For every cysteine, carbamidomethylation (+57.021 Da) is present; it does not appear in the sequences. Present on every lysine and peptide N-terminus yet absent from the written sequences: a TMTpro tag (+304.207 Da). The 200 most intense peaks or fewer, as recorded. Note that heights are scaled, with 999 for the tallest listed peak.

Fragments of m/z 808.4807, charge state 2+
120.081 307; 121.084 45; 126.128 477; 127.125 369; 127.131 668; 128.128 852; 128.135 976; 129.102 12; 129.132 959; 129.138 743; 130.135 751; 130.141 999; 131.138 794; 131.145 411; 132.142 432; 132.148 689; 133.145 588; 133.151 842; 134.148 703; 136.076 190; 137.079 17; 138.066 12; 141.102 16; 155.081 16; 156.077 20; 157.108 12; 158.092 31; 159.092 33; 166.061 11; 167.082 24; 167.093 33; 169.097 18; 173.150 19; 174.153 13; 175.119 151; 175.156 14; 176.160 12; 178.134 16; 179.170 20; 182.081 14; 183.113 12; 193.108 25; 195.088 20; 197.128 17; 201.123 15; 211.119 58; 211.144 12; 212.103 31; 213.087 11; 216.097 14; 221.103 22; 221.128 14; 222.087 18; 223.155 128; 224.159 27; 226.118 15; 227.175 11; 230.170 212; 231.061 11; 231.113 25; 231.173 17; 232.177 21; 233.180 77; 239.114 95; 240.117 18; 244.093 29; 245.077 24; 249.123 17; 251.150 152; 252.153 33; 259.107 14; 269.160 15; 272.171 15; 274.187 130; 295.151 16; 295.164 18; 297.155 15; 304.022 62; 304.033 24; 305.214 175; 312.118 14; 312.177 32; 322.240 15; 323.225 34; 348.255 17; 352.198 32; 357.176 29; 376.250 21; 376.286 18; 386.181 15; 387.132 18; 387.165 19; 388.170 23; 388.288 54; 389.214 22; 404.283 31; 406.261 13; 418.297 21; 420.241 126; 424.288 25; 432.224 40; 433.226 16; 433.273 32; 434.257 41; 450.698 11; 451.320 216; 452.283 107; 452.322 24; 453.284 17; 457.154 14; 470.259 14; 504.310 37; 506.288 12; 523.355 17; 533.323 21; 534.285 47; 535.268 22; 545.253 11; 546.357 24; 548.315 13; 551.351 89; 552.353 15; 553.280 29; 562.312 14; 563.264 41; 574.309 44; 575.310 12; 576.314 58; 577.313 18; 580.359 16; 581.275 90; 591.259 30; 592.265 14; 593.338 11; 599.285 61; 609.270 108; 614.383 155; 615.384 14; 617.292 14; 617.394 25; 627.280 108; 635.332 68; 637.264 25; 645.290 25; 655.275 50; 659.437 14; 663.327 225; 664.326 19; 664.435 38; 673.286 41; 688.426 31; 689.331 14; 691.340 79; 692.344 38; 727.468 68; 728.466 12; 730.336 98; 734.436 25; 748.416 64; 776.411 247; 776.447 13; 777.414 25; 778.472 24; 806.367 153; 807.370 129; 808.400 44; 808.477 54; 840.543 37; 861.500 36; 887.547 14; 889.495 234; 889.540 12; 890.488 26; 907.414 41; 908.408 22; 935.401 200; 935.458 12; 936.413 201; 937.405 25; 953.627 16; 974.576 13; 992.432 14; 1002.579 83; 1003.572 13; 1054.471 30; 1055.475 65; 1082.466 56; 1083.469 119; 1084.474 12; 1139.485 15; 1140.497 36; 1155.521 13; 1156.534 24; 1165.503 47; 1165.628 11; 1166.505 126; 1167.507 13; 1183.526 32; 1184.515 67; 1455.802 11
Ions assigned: 130.141: reporter ion, 128.135: reporter ion, 129.132: reporter ion, 128.128: reporter ion, 133.151: reporter ion, 131.138: reporter ion, 130.135: reporter ion, 129.138: reporter ion, 134.148: reporter ion, 132.148: reporter ion, 127.131: reporter ion, 133.145: reporter ion, 126.128: reporter ion, 132.142: reporter ion, 131.145: reporter ion, 127.125: reporter ion, 776.411: b4, 889.495: b5, 663.327: b3, 451.320: y1, 136.076: Y immonium, 305.214: intact tag, 614.383: y2, 420.241: b1, 1002.579: b6, 727.468: y3, 635.332: a3, 748.416: a4, 808.477: parent(2+), 534.285: b2, 840.543: y4, 861.500: a5, 357.176: int NEL, 777.414: b4 isotope, 452.322: y1 isotope, 664.326: b3 isotope, 137.079: Y immonium isotope, 953.627: y5, 470.259: int NELL, 615.384: y2 isotope, 728.466: y3 isotope, 506.288: a2
Best hit: DNELLIYK
Probability correct: 99%
Precursor mass error: -0.6 ppm; Bonds covered: 7 of 7; Precursor neutral mass: 1614.947 Da; Stretches of unproven order: none
Likely co-fragmented peptide: QLLIDPEDDVR [z=2] - 175.119: y1, 274.187: y2, 389.214: y3, 546.357: b2, 659.437: b3, 730.336: y6, 887.547: b5

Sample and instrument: The material is from Rattus norvegicus. The sample: strain: Wistar (RjHan:WI), male; material: liver; fraction: 2. The peptides come from proteins digested with trypsin. For these measurements the instrument was Q Exactive HF and fragmentation was done by HCD.